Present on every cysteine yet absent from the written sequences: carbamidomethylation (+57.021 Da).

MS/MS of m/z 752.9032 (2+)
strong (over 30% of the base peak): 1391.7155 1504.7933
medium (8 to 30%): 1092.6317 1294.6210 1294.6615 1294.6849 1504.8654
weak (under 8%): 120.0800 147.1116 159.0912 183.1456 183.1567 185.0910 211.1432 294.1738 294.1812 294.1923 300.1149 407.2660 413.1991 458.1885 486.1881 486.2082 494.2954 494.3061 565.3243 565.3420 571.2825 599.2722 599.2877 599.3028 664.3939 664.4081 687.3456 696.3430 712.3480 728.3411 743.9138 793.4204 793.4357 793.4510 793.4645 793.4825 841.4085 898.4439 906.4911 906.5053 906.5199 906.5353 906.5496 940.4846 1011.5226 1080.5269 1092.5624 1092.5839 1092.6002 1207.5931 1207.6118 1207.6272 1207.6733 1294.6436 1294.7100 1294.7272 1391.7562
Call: LPSDWLEVASLFK
Conf.: 99%
Formula: C72H109N15O20
Monoisotopic mass: 1503.7973 Da
Error: -3.6 ppm
Bond coverage: 12 of 12
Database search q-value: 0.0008
Order not fixed by the main ion series: none
Ions assigned: 120.0800 [imm. F] | 147.1116 [y1+] | 159.0912 [imm. W] | 183.1456 [a2+] | 211.1432 [b2+] | 294.1812 [y2+] | 300.1149 [PSD internal] | 407.2660 [y3+] | 413.1991 [b4+] | 494.2954 [y4+] | 565.3420 [y5+] | 571.2825 [a5+] | 599.2877 [b5+] | 664.4081 [y6+] | 687.3456 [y12-H2O++] | 696.3430 [y12++] | 712.3480 [b6+] | 743.9138 [prec-H2O++] | 793.4510 [y7+] | 841.4085 [b7+] | 906.5353 [y8+] | 940.4846 [b8+] | 1011.5226 [b9+] | 1080.5269 [b10-H2O+] | 1092.6002 [y9+] | 1207.6272 [y10+] | 1294.6615 [y11+] | 1391.7155 [y12+] | 1504.7933 [prec+]

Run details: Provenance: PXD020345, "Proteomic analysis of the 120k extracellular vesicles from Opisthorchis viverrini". Sample source (organism): Opisthorchis viverrini. Experimental condition: material: 120k extracellular vesicles from adult worm excretory/secretory products; medium: RPMI 1640 with 1% glucose; extract: intravesicular cargo proteins (sonication release); fraction: gel slice 5. Digestion enzyme: trypsin. Measurements were performed with TripleTOF 6600 as the instrument.